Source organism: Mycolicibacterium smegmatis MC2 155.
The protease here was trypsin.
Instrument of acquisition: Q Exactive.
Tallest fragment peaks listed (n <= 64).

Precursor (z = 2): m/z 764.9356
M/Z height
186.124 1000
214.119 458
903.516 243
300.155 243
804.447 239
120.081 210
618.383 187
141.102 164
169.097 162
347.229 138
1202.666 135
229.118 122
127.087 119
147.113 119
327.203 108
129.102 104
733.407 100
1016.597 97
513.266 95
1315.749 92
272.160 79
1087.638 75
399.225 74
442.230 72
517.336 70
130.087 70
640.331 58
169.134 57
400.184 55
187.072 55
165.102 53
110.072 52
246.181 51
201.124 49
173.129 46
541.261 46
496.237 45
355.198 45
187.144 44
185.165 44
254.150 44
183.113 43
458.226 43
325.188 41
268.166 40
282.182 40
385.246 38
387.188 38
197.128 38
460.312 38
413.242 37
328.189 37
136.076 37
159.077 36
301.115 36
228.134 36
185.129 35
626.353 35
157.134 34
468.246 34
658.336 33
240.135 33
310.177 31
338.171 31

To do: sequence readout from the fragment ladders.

Precursor: m/z 764.9356; charge: 2+; neutral mass: 1527.857 Da.

Stepping through the y ions from the C-terminus, beginning from water plus a proton (19.018):
y1 147.113: +128.095 = K
y2 246.181: +99.068 = V
y3 347.229: +101.048 = T
y4 460.312: +113.083 = L/I
y5 517.336: +57.024 = G
y6 618.383: +101.047 = T
y7 733.407: +115.024 = D
y8 804.447: +71.040 = A
y9 903.516: +99.069 = V
y10 1016.597: +113.081 = L/I
y11 1087.638: +71.041 = A
y12 1202.666: +115.028 = D
y13 1315.749: +113.083 = L/I
Step from the last y ion to MH+: 213.11 = maybe G + R, or N + V; order not shown

For the b series, read from the N-terminus and start from a proton (1.007):
b2 214.119: +213.112 = maybe G + R, or N + V; order not shown
b3 327.203: +113.084 = L/I
b4 442.230: +115.027 = D
b5 513.266: +71.036 = A
b6 626.353: +113.087 = L/I

From these steps alone: (213.112 Da)LDALVADTGLTVK. I and L are not distinguished.

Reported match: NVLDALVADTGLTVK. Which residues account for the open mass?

NV accounts for the 213.112 gap (calc. 213.111).
The whole peptide comes to 1527.851 Da, against 1527.857 measured.

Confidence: 0.99
Ions assigned:
y_1	147.113
y_2	246.181
y_3	347.229
y_4	460.312
y_5	517.336
y_6	618.383
y_7	733.407
y_8	804.447
y_9	903.516
y_10	1016.597
y_11	1087.638
y_12	1202.666
y_13	1315.749
b_2	214.119
b_3	327.203
b_4	442.230
b_5	513.266
b_6	626.353
y_1-H2O	129.102
y_1-NH3	130.087
b_3-NH3	310.177
b_5-NH3	496.237
a_2	186.124
internal AL-CO	157.134
internal TG	159.077
internal TV-CO	173.129
internal TV-H2O	183.113
internal AL	185.129
internal DA	187.072
internal TV	201.124
internal LD	229.118
internal TGL-H2O	254.150
internal TGL	272.160
internal LDA	300.155
internal VLD	328.189
internal VADT	387.188
internal VLDA	399.225
internal LDAL	413.242